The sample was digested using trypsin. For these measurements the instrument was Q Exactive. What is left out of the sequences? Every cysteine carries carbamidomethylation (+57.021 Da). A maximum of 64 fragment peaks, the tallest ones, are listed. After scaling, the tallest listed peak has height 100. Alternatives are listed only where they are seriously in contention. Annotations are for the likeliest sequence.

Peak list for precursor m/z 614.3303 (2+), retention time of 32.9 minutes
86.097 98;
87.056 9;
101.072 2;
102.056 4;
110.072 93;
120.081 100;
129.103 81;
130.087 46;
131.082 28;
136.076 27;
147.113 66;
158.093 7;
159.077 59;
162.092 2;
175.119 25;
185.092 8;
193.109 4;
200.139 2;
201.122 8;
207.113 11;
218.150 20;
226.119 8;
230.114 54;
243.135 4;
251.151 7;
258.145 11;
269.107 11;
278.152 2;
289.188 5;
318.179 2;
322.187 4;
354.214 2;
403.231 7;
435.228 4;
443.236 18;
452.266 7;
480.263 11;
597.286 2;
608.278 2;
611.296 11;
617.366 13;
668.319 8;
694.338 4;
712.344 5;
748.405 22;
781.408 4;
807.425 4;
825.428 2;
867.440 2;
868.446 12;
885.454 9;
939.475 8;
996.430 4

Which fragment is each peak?
y1 (147.113) | y2 (218.150) | y3 (289.188) | y4 (403.231) | y6 (617.366) | y7 (748.405) | y8 (885.454) | y8(2+) (443.236) | b2 (159.077) | b3 (230.114) | b5 (480.263) | b6 (611.296) | b7 (712.344) | b8 (825.428) | b9 (939.475) | y1-H2O (129.103) | y1-NH3 (130.087) | y2-H2O (200.139) | y2-NH3 (201.122) | y8-NH3 (868.446) | b7-H2O (694.338) | b8-H2O (807.425) | a2 (131.082) | a5 (452.266) | LH internal (251.151) | HM internal (269.107) | ALH internal (322.187) | imm L/I (86.097) | imm N (87.056) | imm H (110.072)

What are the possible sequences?
SAALHMTINAAK
Estimated confidence: secure, 99%
Next best: none